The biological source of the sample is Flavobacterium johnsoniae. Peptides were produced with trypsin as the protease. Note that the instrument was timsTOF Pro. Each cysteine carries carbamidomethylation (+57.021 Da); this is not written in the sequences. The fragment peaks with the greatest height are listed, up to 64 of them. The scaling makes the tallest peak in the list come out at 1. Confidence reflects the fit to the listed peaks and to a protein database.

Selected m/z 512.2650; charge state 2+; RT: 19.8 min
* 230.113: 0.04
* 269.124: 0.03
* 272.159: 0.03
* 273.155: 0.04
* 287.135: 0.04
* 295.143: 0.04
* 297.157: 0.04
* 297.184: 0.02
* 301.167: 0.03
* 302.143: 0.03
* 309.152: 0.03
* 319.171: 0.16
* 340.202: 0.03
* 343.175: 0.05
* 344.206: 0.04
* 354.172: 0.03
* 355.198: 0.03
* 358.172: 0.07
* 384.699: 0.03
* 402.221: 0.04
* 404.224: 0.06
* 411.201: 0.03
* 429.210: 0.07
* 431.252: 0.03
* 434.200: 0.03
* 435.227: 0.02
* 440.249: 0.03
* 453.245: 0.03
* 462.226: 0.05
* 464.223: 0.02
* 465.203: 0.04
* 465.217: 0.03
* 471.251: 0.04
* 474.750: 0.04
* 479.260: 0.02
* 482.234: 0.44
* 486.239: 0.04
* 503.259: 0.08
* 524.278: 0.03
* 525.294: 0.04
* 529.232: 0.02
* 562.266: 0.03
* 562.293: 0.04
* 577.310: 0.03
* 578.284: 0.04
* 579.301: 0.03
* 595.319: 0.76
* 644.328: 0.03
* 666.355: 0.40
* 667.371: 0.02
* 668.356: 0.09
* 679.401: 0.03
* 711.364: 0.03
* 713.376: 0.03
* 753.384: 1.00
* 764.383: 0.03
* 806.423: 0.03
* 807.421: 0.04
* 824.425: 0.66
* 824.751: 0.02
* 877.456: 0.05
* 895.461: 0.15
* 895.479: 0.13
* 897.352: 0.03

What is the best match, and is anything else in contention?
GAAASALYGSR (99%)

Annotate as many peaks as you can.
  230.113 internal AAS
  272.159 internal SAL
  302.143 y3-17
  319.171 y3
  358.172 b5
  411.201 b6-18
  429.210 b6
  464.223 y4-18
  465.203 y4-17
  474.750 y10-18^2
  482.234 y4
  503.259 parent-18^2
  524.278 b7-18
  577.310 y5-18
  595.319 y5
  666.355 y6
  753.384 y7
  824.425 y8
  877.456 y9-18
  895.461 y9

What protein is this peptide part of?
TonB-dependent receptor plug domain-containing protein (BKM63_03360, A0A1J7BX93), residues 228 to 238 (other genes whose proteins hold it: 1).

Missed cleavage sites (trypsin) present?
No missed sites.